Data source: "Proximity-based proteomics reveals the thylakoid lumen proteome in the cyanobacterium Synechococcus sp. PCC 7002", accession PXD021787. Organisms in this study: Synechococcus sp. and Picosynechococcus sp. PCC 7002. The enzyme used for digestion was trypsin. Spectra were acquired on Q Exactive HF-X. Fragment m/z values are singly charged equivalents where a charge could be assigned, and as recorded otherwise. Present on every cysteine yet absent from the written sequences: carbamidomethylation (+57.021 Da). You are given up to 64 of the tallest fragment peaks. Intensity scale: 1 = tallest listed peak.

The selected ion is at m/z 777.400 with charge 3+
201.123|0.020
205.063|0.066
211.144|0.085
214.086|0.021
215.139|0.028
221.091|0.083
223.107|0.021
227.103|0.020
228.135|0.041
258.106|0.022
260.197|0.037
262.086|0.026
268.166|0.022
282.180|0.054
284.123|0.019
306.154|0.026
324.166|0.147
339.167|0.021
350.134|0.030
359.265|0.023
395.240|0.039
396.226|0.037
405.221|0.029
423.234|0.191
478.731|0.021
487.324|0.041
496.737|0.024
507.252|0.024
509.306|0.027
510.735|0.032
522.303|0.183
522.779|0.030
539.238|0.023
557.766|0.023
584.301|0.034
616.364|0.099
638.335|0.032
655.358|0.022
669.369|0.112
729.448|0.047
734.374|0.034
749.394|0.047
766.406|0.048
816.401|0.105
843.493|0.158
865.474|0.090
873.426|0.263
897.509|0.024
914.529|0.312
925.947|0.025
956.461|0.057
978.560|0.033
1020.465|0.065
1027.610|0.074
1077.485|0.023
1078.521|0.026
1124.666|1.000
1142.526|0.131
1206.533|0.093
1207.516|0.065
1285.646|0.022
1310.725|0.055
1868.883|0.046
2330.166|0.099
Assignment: VSHVVFM[+15.9949]GM[+15.9949]GEPLANLEQVLK
P(correct): 99%
Modified residues: oxidation on M7 and oxidation on M9
Intensity explained: 79%
Backbone bonds with an ion: 17 of 20
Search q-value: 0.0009
Observed mass: 2329.178 Da
Order not fixed by the main ion series: V1-H3, L20-K21
Ion assignments: [(205.063, "M[+15.9949]G internal"), (211.144, "PL internal"), (227.103, "EP internal"), (228.135, "NL internal"), (258.106, "EQ internal"), (260.197, "y2"), (262.086, "GM[+15.9949]G internal"), (282.180, "PLA internal"), (284.123, "GEP internal"), (306.154, "b3-H2O"), (324.166, "b3"), (359.265, "y3"), (395.240, "a4"), (396.226, "PLAN internal"), (405.221, "b4-H2O"), (423.234, "b4"), (487.324, "y4"), (509.306, "PLANL internal"), (510.735, "b9(2+)"), (522.303, "b5"), (616.364, "y5"), (669.369, "b6"), (729.448, "y6"), (816.401, "b7"), (843.493, "y7"), (873.426, "b8"), (897.509, "y8-NH3"), (914.529, "y8"), (956.461, "b9-CH4SO"), (1020.465, "b9"), (1027.610, "y9"), (1077.485, "b10"), (1124.666, "y10"), (1142.526, "b11-CH4SO"), (1206.533, "b11"), (1310.725, "y12")]